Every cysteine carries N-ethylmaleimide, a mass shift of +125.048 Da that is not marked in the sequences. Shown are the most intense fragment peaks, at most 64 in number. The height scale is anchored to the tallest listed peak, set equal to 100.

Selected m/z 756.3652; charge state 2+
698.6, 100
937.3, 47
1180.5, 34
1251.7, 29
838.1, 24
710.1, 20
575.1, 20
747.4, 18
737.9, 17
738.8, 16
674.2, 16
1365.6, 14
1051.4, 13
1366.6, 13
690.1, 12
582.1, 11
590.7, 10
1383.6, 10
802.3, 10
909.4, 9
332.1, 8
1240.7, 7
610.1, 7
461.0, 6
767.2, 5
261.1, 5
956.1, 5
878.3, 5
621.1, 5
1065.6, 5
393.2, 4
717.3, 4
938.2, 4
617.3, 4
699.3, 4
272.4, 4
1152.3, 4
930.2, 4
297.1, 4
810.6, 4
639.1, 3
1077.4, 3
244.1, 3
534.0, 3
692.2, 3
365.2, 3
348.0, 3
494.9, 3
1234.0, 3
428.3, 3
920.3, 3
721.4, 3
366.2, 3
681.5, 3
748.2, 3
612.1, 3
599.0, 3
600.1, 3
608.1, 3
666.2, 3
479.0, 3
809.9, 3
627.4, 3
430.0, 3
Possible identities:
  DRYFQGAVNEANK (confidence 99%)
PTMs: none; Molecular formula: C65H98N20O22; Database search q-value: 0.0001; Measured neutral mass: 1510.716 Da; Stretches of unproven order: R2-Y3
Peak identities:
261.1,y2
332.1,y3
461.0,y4
575.1,y5
582.1,b4
590.7,b10++
674.2,y6
692.2,b5-H2O
698.6,y12++
710.1,b5
747.4,precursor-H2O++
767.2,b6
802.3,y8
838.1,b7
920.3,b8-NH3
937.3,b8
938.2,b8 M+1
1051.4,b9
1077.4,y10
1180.5,b10
1251.7,b11
1365.6,b12
1366.6,b12 M+1

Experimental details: Digested with trypsin. Fragmentation by CID; spectra measured on Orbitrap Fusion Lumos. MS2 resolution: low (0.5 m/z tolerance).